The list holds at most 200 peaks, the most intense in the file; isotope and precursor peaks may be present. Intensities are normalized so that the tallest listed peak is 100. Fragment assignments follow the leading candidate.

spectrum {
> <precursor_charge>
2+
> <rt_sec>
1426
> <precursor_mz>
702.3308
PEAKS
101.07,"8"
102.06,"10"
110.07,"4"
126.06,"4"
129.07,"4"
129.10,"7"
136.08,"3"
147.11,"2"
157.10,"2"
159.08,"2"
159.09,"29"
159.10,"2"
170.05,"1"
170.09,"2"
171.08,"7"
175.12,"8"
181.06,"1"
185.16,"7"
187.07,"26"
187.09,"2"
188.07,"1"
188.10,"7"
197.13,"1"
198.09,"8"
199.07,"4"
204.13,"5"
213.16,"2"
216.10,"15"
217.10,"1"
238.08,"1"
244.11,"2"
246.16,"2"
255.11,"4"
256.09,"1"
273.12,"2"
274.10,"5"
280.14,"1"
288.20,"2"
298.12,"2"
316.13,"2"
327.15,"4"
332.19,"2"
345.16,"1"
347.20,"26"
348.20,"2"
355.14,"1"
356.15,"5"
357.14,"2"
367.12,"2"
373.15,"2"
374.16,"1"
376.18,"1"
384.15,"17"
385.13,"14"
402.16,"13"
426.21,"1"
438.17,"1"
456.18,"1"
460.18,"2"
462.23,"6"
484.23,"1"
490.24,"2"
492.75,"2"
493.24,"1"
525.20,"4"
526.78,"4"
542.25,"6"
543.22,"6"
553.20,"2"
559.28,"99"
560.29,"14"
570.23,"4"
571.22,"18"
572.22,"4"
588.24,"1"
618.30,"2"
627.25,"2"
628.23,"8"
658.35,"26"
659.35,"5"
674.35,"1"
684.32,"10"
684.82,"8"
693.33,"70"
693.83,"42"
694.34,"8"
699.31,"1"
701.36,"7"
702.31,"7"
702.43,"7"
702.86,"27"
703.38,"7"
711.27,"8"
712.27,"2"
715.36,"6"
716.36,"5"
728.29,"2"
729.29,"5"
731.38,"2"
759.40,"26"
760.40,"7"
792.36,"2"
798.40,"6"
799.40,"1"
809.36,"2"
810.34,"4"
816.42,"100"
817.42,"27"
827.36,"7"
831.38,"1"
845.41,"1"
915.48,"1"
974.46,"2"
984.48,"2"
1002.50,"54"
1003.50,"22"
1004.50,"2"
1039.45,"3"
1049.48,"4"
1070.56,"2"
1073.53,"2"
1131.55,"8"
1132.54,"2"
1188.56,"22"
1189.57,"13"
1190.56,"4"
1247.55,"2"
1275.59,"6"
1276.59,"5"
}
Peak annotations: 175.12: y1 +R; 246.16: y2 +A; 347.20: y3 +T; 462.23: y4 +D; 559.28: y5 +P; 658.35: y6 +V; 759.40: y7 +T; 816.42: y8 +G; 1002.50: y9 +W; 1188.56: y11 +GE; 1275.59: y12 +S; 216.10: b2 +QS; 273.12: b3 +G; 402.16: b4 +E; 588.24: b5 +W; 542.25: y5-NH3; 798.40: y8-H2O; 984.48: y9-H2O; 492.75: y9-H2O++; 493.24: y9-NH3++; 198.09: b2-H2O; 199.07: b2-NH3; 255.11: b3-H2O; 256.09: b3-NH3; 384.15: b4-H2O; 385.13: b4-NH3; 570.23: b5-H2O; 571.22: b5-NH3; 627.25: b6-H2O; 628.23: b6-NH3; 728.29: b7-H2O; 729.29: b7-NH3; 827.36: b8-H2O; 1039.45: b10-H2O; 101.07: a1; 188.10: a2; 374.16: a4; 693.33: parent-H2O++; 187.07: int. GE; 197.13: int. VP; 244.11: int. WG; 274.10: int. SGE; 298.12: int. EW-H2O; 316.13: int. EW; 327.15: int. WGT-H2O; 345.16: int. WGT; 355.14: int. GEW-H2O; 373.15: int. GEW; 460.18: int. SGEW; 102.06: E immonium; 159.09: W immonium; 188.07: int. GE 13C; 217.10: b2 13C; 348.20: y3 13C; 572.22: b5-NH3 13C; 659.35: y6 13C; 693.83: parent-H2O++ 13C; 760.40: y7 13C; 799.40: y8-H2O 13C; 817.42: y8 13C; 1003.50: y9 13C; 1004.50: y9 13C2; 1189.57: y11 13C; 1276.59: y12 13C
Best hit: QSGEWGTVPDTAR (99%)
Modified residues: none
Mass error: -0.5 ppm
Bond coverage: 12 of 12
From protein: Aconitate hydratase, mitochondrial (NEZAVI_LOCUS6072, A0A9P0H5S3)
Taxon: Nezara viridula
Precursor neutral mass: 1402.647 Da
Order not fixed by the main ion series: none

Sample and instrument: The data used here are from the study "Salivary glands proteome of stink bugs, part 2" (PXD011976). Taxonomy: Nezara viridula. Sample details: material: salivary glands; sex and stage: mature female; extract: soluble protein extract, trypsin digest. The peptides come from proteins digested with trypsin. Instrument | Q Exactive Plus.